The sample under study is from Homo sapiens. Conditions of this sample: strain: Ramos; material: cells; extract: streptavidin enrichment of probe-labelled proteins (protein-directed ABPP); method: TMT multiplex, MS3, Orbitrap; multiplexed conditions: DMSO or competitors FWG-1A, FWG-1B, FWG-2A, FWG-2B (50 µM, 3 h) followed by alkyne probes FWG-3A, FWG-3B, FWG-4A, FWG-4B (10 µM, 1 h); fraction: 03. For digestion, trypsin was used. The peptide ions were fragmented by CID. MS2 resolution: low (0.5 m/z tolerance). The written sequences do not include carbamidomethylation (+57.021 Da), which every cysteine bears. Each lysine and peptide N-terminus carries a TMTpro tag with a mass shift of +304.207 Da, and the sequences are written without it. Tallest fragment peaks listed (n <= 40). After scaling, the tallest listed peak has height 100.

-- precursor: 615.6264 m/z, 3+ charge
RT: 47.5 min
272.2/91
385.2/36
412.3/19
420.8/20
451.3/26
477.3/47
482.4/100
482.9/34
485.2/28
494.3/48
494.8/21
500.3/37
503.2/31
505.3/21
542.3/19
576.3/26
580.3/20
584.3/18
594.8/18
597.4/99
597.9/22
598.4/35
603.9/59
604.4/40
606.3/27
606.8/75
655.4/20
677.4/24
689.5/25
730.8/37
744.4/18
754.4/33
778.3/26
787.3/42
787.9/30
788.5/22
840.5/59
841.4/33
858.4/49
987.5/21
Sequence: TVDGYM[Oxidation]NEDDLPR
Confidence: 0.99
PTMs: oxidation on M6 | Backbone bonds with an ion: 8 of 12 | Precursor neutral mass: 1843.857 Da
Peak labels:
- y2, 272.2
- y3, 385.2
- y4, 500.3
- y6, 744.4
- y7, 858.4
- y8²⁺, 503.2
- b2, 505.3
- b4, 677.4
- b5, 840.5
- b6, 987.5
- b6²⁺, 494.3
- b10²⁺, 730.8
- b11²⁺, 787.3
- b6-H2O²⁺, 485.2
- b7-H2O²⁺, 542.3
- b8-H2O²⁺, 606.8
- b11-H2O²⁺, 778.3
- a2, 477.3
- y7-H2O²⁺ or b5²⁺, 420.8
- b5 M+1, 841.4